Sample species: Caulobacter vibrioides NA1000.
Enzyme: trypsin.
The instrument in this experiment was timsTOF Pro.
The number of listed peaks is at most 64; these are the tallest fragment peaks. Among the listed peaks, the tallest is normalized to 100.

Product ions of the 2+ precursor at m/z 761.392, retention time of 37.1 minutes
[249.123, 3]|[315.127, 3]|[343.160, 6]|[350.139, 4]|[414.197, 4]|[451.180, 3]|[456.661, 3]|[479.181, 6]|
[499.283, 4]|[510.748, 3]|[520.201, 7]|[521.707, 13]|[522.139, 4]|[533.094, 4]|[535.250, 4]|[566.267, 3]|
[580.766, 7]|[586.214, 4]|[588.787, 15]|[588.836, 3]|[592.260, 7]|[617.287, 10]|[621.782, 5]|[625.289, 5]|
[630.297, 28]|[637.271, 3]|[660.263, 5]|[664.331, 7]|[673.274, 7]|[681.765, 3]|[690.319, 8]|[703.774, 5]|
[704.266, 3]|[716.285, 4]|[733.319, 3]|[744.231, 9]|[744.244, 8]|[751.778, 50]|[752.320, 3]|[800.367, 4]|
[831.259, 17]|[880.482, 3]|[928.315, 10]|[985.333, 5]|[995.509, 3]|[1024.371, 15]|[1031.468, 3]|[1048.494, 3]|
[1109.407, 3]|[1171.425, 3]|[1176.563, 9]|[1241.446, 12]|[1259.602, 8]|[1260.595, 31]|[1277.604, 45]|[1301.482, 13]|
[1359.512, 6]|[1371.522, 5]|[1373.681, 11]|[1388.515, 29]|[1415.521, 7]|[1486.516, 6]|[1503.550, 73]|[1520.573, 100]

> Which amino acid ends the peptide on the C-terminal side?
The residue is leucine or isoleucine (L/I).

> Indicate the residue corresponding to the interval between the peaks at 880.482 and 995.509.
The residue mass of aspartate (D) is 115.027, which matches the gap of 115.027.

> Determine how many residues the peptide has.
13 residues long.

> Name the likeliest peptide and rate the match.
VENALDKDYQTIL [99%]

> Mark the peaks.
343.160 -> b3, 414.197 -> b4, 535.250 -> internal-KDYQ, 588.787 -> b10(2+), 625.289 -> b6-17, 630.297 -> b11-18(2+), 880.482 -> y7, 995.509 -> y8, 1031.468 -> b9-17, 1048.494 -> b9, 1176.563 -> b10, 1259.602 -> b11-18, 1260.595 -> b11-17, 1277.604 -> b11, 1373.681 -> b12-17

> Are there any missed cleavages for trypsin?
1 missed, following K7.

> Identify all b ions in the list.
b3, b4, b9, b10 and b11.

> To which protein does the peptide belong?
Vitamin B12 receptor (CCNA_01826, A0A0H3C7I0), residues 621 to 633 (shared; other genes: 1).